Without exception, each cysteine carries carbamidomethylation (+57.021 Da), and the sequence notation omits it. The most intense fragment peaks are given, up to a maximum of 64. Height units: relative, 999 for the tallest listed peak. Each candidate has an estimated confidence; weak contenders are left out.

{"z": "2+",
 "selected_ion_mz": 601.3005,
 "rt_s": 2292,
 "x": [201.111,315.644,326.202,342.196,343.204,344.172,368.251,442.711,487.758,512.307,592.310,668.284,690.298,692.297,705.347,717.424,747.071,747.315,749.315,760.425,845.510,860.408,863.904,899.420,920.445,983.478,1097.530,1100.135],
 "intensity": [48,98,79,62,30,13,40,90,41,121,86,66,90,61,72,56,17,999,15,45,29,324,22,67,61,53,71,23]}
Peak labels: 747.32 is y6, 860.41 is y7, 512.31 is b5, 690.30 is y5, 592.31 is prec-H2O++, 342.20 is b3
Putative peptide: DLLLGFVQCH
Conf.: 65%
Observed mass: 1200.586 Da

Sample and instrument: The origin of the sample is Periconia digitata. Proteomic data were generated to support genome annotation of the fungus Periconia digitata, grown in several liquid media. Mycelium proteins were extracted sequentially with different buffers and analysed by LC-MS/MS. Conditions of this sample: strain: Y3 (CNCM I-4278); material: mycelium. The proteins had been digested by trypsin. MS used: timsTOF Pro.